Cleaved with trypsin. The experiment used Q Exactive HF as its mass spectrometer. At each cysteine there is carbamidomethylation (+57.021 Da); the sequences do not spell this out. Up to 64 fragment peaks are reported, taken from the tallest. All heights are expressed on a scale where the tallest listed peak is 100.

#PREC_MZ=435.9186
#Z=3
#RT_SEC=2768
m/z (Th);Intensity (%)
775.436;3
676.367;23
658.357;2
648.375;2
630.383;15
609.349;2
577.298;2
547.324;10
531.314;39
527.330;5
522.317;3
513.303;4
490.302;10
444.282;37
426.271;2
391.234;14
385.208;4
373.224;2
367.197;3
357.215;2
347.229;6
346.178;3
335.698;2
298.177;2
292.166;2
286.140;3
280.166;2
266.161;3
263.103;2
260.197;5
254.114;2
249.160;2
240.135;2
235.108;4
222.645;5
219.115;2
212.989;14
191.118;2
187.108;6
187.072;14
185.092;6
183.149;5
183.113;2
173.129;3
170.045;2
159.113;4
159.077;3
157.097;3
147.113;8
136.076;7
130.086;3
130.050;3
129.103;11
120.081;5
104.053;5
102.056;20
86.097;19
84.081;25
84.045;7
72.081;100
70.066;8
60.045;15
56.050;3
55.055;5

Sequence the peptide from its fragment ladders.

The precursor, m/z 435.9186 with charge state 3+, has neutral mass 1304.734 Da.

We read the y series from the C-terminus, starting from water plus a proton (19.018):
y1 147.113: +128.095 = K
y2 260.197: +113.084 = L/I
y3 347.229: +87.032 = S
y4 444.282: +97.053 = P
y5 531.314: +87.032 = S
y6 630.383: +99.069 = V
Whole peptide (MH+) minus the last y ion: 675.36 = a gap of unknown composition

For the b series, read from the N-terminus and start from a proton (1.007):
b2 292.166: +291.159 = perhaps K + Y (order unknown)
b3 391.234: +99.068 = V
b4 490.302: +99.068 = V
b5 547.324: +57.022 = G
b6 676.367: +129.043 = E
b7 775.436: +99.069 = V

Partial sequence: <291.159>VVGEVSPSLK. L stands for leucine or isoleucine, which have the same mass.

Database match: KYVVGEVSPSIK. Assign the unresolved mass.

KY accounts for the 291.159 gap (calc. 291.158).
The whole peptide comes to 1304.734 Da, against 1304.734 measured.

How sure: 0.99
Explained peaks:
72.081 imm V
531.314 y5+
444.282 y4+
84.081 imm K-NH3
676.367 b6+
102.056 imm E
86.097 imm L/I
630.383 y6+
60.045 imm S
391.234 b3+
187.072 internal GE
129.103 y1-H2O+
547.324 b5+
490.302 b4+
147.113 y1+
70.066 imm P
84.045 imm E-H2O
136.076 imm Y
347.229 y3+
187.108 internal VS
185.092 internal SP
222.645 y4++
260.197 y2+
159.113 internal VS-CO
513.303 y5-H2O+
385.208 internal VVGE
159.077 internal GE-CO
266.161 y5++
157.097 internal VG
130.086 y1-NH3+
775.436 b7+
286.140 internal VGE
292.166 b2+
426.271 y4-H2O+
658.357 b6-H2O+
280.166 internal PSI-H2O
648.375 a6+
373.224 b3-H2O+
298.177 internal PSI